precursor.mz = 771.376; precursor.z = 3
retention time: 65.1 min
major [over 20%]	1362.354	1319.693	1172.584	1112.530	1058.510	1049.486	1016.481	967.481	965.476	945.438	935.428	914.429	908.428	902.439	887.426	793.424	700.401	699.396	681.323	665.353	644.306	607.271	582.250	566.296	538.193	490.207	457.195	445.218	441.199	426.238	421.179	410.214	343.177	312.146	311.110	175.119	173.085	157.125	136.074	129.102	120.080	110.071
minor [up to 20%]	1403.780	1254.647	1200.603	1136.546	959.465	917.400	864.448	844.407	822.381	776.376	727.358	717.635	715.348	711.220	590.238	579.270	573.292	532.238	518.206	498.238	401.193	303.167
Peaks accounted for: 120.08 imm. F, 136.07 imm. Y, 175.12 y1, 566.30 y4, 573.29 b6, 665.35 y5, 793.42 y7, 965.48 y9, 1058.51 b10, 1112.53 y10, 1200.60 b12
Call: LATEASREAEAAFGDGAVYVER (90%)
Mods: none; Monoisotopic mass: 2311.1081 Da; Share of listed intensity explained: 29%; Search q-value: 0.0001; Taxon: Corynebacterium glutamicum; Precursor neutral mass: 2311.106 Da; Order not fixed by the main ion series: L1-S6, R7-E10, G14-D15, G16-A17, Y19-E21

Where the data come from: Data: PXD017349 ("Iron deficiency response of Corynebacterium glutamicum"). In terms of species, the sample is from Corynebacterium glutamicum ATCC 13032. Protease: trypsin. Instrument | TripleTOF 6600.